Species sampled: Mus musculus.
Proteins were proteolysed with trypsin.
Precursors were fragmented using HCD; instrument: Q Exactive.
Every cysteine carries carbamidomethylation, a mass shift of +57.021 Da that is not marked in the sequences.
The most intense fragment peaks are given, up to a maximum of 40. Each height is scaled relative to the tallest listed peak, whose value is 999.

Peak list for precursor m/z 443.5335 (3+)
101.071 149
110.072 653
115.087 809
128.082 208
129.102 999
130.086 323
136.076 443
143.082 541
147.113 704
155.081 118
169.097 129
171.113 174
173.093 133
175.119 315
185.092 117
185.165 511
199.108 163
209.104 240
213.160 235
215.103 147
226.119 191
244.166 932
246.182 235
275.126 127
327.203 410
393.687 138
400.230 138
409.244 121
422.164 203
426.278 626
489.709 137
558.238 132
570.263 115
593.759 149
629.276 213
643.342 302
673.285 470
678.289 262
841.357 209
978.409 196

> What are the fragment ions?
101.071 imm Q; 110.072 imm H; 115.087 a2; 129.102 y1-H2O; 130.086 y1-NH3; 136.076 imm Y; 143.082 b2; 147.113 y1; 209.104 internal AH; 275.126 internal HH; 489.709 y8(2+); 558.238 y9(2+); 593.759 y10(2+); 629.276 y11(2+); 678.289 y6; 841.357 y7; 978.409 y8

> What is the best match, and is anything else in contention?
AAAHHYGAQCDK, 99%

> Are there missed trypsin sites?
The peptide contains none.